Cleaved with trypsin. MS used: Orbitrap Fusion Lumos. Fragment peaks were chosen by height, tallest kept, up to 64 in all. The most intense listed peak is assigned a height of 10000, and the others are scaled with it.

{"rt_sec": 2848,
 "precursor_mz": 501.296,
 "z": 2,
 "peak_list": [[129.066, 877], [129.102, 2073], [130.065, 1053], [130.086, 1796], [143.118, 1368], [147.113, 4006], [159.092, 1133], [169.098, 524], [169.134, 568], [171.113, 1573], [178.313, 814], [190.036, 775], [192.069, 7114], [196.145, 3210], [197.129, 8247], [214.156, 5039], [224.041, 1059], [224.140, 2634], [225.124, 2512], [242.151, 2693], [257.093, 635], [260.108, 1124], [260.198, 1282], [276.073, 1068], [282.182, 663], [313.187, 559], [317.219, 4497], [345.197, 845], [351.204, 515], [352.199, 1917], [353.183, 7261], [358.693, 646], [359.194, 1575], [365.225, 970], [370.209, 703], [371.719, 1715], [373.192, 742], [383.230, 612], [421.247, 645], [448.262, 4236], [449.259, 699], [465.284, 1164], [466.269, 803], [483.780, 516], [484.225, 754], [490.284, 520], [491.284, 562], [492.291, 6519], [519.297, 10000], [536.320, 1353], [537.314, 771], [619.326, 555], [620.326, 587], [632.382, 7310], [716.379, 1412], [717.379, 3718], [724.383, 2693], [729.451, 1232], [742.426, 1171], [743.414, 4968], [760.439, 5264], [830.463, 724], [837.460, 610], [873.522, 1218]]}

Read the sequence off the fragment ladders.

The precursor at m/z 501.296 with charge 2+ has a neutral mass of 1000.577 Da.

The y ladder begins at 19.018 (water plus a proton) and is read from the C-terminus:
y1 147.113: +128.095 = K
y2 260.198: +113.085 = L/I
y3 317.219: +57.021 = G
y4 448.262: +131.043 = M
y5 519.297: +71.035 = A
y6 632.382: +113.085 = L/I
y7 760.439: +128.057 = Q
y8 873.522: +113.083 = L/I
Last y -> MH+ (whole peptide): 128.06 = Q

b series | from N-terminus | start H+ (1.007):
b2 242.151: +241.144 = a gap that may be L/I + Q (this step gives no order)
b3 370.209: +128.058 = Q

We match the spectrum to QLQIAMGLK, calculated mass 1000.574 Da. The ladders do not distinguish L from I.

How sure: 99%
Labelled peaks: y1-H2O at 129.102, y1-NH3 at 130.086, internal GL-CO at 143.118, y1 at 147.113, internal GL at 171.113, a2 at 214.156, b2-H2O at 224.140, b2-NH3 at 225.124, b2 at 242.151, internal AMG at 260.108, y2 at 260.198, internal QIA at 313.187, y3 at 317.219, b3-H2O at 352.199, b3-NH3 at 353.183, b3 at 370.209, internal IAMG at 373.192, y4 at 448.262, b4-H2O at 465.284, b4-NH3 at 466.269, precursor-H2O^2 at 492.291, y5 at 519.297, b5-H2O at 536.320, y6 at 632.382, b7-H2O at 724.383, y7-NH3 at 743.414, y7 at 760.439, b8-H2O at 837.460, y8 at 873.522